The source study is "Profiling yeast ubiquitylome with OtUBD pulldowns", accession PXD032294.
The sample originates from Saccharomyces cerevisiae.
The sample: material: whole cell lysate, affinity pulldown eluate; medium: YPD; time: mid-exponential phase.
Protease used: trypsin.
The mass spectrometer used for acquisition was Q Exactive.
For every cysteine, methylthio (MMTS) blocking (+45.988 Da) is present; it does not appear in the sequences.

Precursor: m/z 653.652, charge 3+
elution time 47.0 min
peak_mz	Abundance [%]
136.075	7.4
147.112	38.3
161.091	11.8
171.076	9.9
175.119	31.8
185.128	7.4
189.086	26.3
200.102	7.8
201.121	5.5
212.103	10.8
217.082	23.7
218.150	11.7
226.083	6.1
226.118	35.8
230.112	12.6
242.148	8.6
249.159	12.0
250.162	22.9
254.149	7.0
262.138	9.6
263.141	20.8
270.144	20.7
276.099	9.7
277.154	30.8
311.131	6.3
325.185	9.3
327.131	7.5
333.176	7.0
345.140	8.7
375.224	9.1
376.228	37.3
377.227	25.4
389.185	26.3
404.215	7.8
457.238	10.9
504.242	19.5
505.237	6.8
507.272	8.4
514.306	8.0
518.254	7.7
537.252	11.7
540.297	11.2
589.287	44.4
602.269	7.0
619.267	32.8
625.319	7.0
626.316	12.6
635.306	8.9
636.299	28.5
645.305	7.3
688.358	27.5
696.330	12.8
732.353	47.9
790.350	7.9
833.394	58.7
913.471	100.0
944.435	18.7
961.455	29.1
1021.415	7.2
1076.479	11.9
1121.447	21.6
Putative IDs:
1. TSVSEAQNTQPQVANADAK 0.99
Chemical formula: C79H131N25O33
Bonds covered: 9 of 18
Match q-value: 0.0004
Taxon: Saccharomyces cerevisiae
Neutral mass: 1957.934 Da
Peak identities: {"147.112": "y1", "218.150": "y2", "333.176": "y3", "404.215": "y4", "518.254": "y5", "589.287": "y6", "688.358": "y7", "913.471": "y9", "457.238": "y9^2", "189.086": "b2", "201.121": "y2-NH3", "171.076": "b2-H2O", "270.144": "b3-H2O", "161.091": "a2", "325.185": "int(PQV)"}